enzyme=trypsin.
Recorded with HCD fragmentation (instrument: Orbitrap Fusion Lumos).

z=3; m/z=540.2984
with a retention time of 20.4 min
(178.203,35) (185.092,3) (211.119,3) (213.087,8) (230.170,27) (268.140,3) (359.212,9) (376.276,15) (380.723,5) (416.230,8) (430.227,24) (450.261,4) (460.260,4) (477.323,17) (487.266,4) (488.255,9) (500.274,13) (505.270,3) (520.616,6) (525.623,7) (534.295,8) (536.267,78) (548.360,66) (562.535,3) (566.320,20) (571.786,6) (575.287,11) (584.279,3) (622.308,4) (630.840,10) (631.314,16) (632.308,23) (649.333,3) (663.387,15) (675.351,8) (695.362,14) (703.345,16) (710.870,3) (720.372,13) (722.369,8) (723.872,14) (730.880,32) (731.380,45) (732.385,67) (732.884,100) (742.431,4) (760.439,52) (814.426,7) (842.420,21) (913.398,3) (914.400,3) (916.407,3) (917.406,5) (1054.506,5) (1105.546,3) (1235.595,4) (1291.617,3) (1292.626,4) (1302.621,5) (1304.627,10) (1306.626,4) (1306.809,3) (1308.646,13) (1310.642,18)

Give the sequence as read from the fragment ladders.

Precursor neutral mass is 1617.873 Da (m/z 540.2984, charge state 3+).

We read the y series from the C-terminus, starting from water plus a proton (19.018):
y1 376.276: +357.258 = K(+229.16)
y2 477.323: +101.047 = T
y3 548.360: +71.037 = A
y4 663.387: +115.027 = D
y5 760.439: +97.052 = P
Intact peptide (MH+) less the final y ion: 858.44 = a stretch of undetermined residues

The b series goes from the N-terminus, and its starting value is a proton (1.007):
b1 359.212: +358.205 = E with the terminal +229.16
b2 488.255: +129.043 = E
b3 575.287: +87.032 = S
b4 632.308: +57.021 = G
b5 703.345: +71.037 = A

Across the two ladders, b 703.345 to the complement of y 760.439: 156.10 = R

The assignment is (tmt)-EESGARPDATK(tmt), and calculation gives its mass as 1617.873 Da.

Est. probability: 99%
Fragment annotation: [(185.092, "int(PD-CO)"), (213.087, "int(PD)"), (230.170, "intact tag"), (359.212, "b1"), (376.276, "y1"), (380.723, "y5++"), (430.227, "b6++"), (450.261, "y6-NH3++"), (460.260, "a2"), (477.323, "y2"), (488.255, "b2"), (534.295, "precursor-H2O+++"), (536.267, "b8++"), (548.360, "y3"), (566.320, "y9++"), (571.786, "b9++"), (575.287, "b3"), (622.308, "b10++"), (630.840, "y10++"), (632.308, "b4"), (663.387, "y4"), (675.351, "a5"), (703.345, "b5"), (742.431, "y5-H2O"), (760.439, "y5"), (842.420, "b6-NH3"), (1054.506, "b8-NH3")]